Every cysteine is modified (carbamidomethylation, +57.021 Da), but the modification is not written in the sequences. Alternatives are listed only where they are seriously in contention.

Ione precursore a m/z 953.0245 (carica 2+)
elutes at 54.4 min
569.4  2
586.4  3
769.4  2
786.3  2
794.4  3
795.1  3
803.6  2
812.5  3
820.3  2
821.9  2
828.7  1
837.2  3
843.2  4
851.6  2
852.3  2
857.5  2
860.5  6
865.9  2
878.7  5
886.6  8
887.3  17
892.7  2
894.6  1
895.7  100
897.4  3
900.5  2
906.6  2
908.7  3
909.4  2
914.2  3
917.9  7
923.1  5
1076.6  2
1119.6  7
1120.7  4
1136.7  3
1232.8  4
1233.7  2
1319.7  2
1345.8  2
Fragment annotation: [(586.4, "y5"), (1136.7, "y10"), (895.7, "y16(2+)"), (1076.6, "b10"), (1319.7, "b12 +NE"), (812.5, "y7-17"), (1119.6, "y10-17"), (1232.8, "y11-17"), (887.3, "y16-17(2+)"), (1120.7, "y10-17 13C"), (1233.7, "y11-17 13C")]
Proposed peptide: DGKNQLLGIHNEARRLA (fairly high)
Modifications: none; Elemental formula: C80H137N29O25; Calculated monoisotopic mass: 1904.0340 Da; Precursor mass error: +0.2 ppm; Bond coverage: 4 of 16; Protein: Protein vip1 (vip1, P87216); Order not fixed by the main ion series: G2-L7, G8-H10, N11-E12, A13-A17

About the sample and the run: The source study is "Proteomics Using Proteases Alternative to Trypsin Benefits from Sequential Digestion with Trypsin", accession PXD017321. Species of origin: Schizosaccharomyces pombe OY26. Recorded for this sample: strain: oy26; material: whole cell lysate; extract: in-gel digest with AspN. Proteolysis: Asp-N. These are CID spectra acquired on LTQ Orbitrap Elite. Fragment m/z values are accurate only to about 0.5.